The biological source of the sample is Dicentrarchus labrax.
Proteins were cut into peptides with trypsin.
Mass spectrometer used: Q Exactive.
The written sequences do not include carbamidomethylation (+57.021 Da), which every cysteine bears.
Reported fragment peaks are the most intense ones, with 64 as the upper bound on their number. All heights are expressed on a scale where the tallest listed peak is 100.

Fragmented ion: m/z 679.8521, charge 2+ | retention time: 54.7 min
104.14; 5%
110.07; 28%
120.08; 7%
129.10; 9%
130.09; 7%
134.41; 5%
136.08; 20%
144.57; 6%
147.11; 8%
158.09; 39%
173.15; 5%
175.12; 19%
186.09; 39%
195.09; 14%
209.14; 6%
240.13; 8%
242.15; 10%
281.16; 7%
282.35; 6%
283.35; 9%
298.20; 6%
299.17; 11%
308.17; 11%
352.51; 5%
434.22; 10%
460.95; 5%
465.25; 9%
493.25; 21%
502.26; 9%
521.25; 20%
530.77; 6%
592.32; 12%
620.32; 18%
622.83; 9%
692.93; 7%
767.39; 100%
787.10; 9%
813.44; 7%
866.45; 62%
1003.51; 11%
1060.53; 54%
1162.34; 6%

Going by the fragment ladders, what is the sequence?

The precursor at m/z 679.8521 with charge 2+ has a neutral mass of 1357.690 Da.

Take water plus a proton (19.018) as the start and read the y series from the C-terminus:
y1 175.12: +156.10 = R
y3 434.22: +259.10 = possibly C(+57.02) + V, or M + Q
y4 521.25: +87.03 = S
y5 620.32: +99.07 = V
y6 767.39: +147.07 = F
y7 866.45: +99.06 = V
y8 1003.51: +137.06 = H
y9 1060.53: +57.02 = G
What remains between the final y ion and the whole peptide (MH+)? 298.17 = a gap, left open

b series read N-terminus first; origin at a proton (1.007):
b2 186.09: +185.08 = possibly A + N, or G + Q
b3 299.17: +113.08 = L/I
b5 493.25: +194.08 = possibly G + H
b6 592.32: +99.07 = V

These singly charged ions give only part of the sequence: <gap 185.08>LGHVFVS<gap 259.10>R. L stands for leucine or isoleucine, which have the same mass.

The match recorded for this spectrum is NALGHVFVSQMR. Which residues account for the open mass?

185.08: NA, 185.080 by calculation
259.10: QM, 259.099 by calculation
The whole peptide comes to 1357.692 Da, against 1357.690 measured.

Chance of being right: 99%
Annotation: 110.07 H immonium | 120.08 F immonium | 158.09 a2 | 175.12 y1 | 186.09 b2 | 195.09 internal GH | 242.15 internal ALG | 281.16 b3-H2O | 299.17 b3 | 308.17 internal LGH | 434.22 y3 | 465.25 a5 | 493.25 b5 | 502.26 y8++ | 521.25 y4 | 530.77 y9++ | 592.32 b6 | 620.32 y5 | 622.83 y11++ | 767.39 y6 | 866.45 y7 | 1003.51 y8 | 1060.53 y9